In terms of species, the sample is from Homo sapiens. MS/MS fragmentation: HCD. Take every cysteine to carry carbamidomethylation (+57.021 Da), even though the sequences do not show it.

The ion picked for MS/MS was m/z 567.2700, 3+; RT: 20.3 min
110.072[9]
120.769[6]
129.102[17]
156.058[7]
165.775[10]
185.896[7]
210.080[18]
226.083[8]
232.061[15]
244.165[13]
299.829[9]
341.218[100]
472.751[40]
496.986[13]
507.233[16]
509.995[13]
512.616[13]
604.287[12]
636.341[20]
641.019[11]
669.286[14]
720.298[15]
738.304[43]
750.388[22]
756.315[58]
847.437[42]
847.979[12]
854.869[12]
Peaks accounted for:
- y2, 244.17
- y3, 341.22
- y6, 636.34
- y7, 750.39
- y8, 847.44
- y9++, 472.75
- b2, 226.08
- b6, 669.29
- b7, 756.32
- y1-H2O, 129.10
- b7-H2O, 738.30
- internal-PNASH, 507.23
- internal-PPNASH, 604.29
- H immonium, 110.07
Sequence: [Gln->pyro-Glu]-QNGEEKSPPNASHPPK
Certainty: 90%
Formula: C72H110N22O26
Monoisotopic mass: 1698.7962 Da
Precursor mass error: -4.7 ppm
Matched intensity: 72%
Bonds covered: 8 of 15
Species: Homo sapiens
Neutral mass: 1698.788 Da